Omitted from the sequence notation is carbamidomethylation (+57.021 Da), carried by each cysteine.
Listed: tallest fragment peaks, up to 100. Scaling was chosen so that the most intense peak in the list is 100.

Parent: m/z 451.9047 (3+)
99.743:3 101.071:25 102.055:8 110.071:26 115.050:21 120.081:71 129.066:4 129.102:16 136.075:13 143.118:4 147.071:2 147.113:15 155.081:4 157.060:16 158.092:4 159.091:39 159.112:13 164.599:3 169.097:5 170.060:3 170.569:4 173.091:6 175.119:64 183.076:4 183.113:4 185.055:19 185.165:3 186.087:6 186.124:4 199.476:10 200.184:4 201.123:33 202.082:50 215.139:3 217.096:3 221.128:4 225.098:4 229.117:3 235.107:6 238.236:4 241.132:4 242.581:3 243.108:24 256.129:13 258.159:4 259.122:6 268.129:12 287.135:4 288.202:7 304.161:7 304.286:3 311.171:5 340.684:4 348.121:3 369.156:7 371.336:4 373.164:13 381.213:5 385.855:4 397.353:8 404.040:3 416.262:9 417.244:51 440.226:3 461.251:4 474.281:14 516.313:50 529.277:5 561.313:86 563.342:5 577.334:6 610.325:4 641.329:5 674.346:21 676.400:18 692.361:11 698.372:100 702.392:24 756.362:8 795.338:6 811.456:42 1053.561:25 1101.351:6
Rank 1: SNVGGQLHSWIR
Posterior probability: 99%
Close rivals: n/a
Precursor error: -2.0 ppm; Bonds covered: 8 of 11; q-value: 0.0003; Residues the ladder does not order: S1-N2, G4-Q6
Labelled peaks:
imm Q: 101.07
imm H: 110.07
internal GG: 115.05
y1-NH3: 158.09
imm W: 159.09
y1: 175.12
b2-NH3: 185.06
internal GQ: 186.09
b2: 202.08
internal HS: 225.10
internal GGQ: 243.11
y2: 288.20
y5-H2O(2+): 340.68
y7-H2O(2+): 461.25
y3: 474.28
y4: 561.31
y5: 698.37
y6: 811.46
y9: 1053.56

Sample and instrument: Species: Schistosoma mansoni. Conditions of this sample: material: esophageal fragment of adult worm; time: adult, 45 days after mouse infection. Protease: trypsin. The peptides were measured on Q Exactive HF.